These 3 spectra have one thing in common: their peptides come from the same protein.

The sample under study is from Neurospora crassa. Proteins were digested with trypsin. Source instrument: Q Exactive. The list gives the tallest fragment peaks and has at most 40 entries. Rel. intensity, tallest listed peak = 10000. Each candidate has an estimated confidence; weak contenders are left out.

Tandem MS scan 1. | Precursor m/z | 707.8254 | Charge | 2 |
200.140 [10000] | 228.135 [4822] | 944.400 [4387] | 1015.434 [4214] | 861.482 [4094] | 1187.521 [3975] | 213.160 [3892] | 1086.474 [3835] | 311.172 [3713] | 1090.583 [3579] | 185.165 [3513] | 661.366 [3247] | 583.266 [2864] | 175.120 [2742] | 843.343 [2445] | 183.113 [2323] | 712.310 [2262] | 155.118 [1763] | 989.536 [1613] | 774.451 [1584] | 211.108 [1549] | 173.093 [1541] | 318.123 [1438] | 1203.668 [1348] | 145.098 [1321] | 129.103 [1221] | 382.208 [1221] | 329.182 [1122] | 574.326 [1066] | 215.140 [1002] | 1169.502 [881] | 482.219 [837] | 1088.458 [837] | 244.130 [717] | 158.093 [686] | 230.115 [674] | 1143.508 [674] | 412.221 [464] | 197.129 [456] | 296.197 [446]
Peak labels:
145.10	internal TA-CO
158.09	y1-NH3
173.09	internal TA
175.12	y1
197.13	internal LT-H2O
200.14	a2
211.11	b2-NH3
215.14	internal LT
228.14	b2
244.13	internal TAA
311.17	b3-H2O
318.12	y2-NH3
329.18	b3
382.21	b4-H2O
482.22	y3
583.27	y4
712.31	y5
843.34	y6
944.40	y7
1015.43	y8
1086.47	y9
1169.50	y10-H2O
1187.52	y10
Assignment: NLTAATMETFC(cam)R
Confidence: 0.99

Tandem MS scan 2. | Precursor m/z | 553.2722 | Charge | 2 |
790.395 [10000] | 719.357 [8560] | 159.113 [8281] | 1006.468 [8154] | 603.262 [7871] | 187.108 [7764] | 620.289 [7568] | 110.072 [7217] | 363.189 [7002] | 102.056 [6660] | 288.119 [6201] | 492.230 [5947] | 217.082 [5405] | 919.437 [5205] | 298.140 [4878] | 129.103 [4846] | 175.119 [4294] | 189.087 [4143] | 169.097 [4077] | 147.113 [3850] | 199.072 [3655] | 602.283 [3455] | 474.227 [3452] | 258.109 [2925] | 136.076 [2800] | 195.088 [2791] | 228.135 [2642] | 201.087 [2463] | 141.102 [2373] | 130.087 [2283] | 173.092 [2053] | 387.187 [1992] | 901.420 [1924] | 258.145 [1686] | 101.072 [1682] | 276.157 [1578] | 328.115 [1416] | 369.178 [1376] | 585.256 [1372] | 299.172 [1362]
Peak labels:
101.07	Q immonium
102.06	E immonium
129.10	y1-H2O
130.09	y1-NH3
147.11	y1
159.11	a2
169.10	b2-H2O
173.09	internal EA-CO
187.11	b2
189.09	internal SE-CO
199.07	internal SE-H2O
201.09	internal EA
217.08	internal SE
228.14	internal VQ
258.11	internal QE
258.15	y2-H2O
276.16	y2
288.12	internal SEA
298.14	b3-H2O
299.17	internal AVQ
363.19	y3
369.18	b4-H2O
387.19	b4
492.23	y4
602.28	y5-H2O
603.26	y5-NH3
620.29	y5
719.36	y6
790.40	y7
901.42	y8-H2O
919.44	y8
1006.47	y9
Assignment: VSEAVQESEK
Confidence: 0.99

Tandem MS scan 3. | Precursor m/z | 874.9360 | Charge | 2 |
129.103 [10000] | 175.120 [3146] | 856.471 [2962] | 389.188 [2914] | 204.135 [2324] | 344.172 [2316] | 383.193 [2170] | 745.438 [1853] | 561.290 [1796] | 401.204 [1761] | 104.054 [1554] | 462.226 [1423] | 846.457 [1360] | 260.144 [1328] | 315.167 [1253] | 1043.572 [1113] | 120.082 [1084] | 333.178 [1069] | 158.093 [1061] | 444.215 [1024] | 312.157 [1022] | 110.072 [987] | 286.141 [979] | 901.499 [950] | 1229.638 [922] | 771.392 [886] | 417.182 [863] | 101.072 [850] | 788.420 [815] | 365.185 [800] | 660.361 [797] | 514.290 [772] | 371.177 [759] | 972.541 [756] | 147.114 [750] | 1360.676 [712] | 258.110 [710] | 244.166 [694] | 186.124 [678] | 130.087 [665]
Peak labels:
101.07	Q immonium
104.05	M immonium
129.10	y1-H2O
130.09	y1-NH3
147.11	y1
186.12	y2-H2O
204.14	y2
258.11	internal GEA
260.14	b2
315.17	y3-H2O
333.18	y3
371.18	b3-H2O
389.19	b3
444.22	y4-H2O
462.23	y4
561.29	y5
660.36	y6
771.39	y7-NH3
788.42	y7
901.50	y8
972.54	y9
1043.57	y10
1229.64	y12
1360.68	y13
Assignment: MKEMGEAALQVVEEGK
Confidence: 0.99

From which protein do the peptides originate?
Valine--tRNA ligase, mitochondrial (cyt-20, P28350).

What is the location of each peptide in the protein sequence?
NLTAATMETFCR (285-296), MKEMGEAALQVVEEGK (515-530), VSEAVQESEK (1059-1068).

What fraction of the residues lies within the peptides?
38 of its 1093 residues (3%).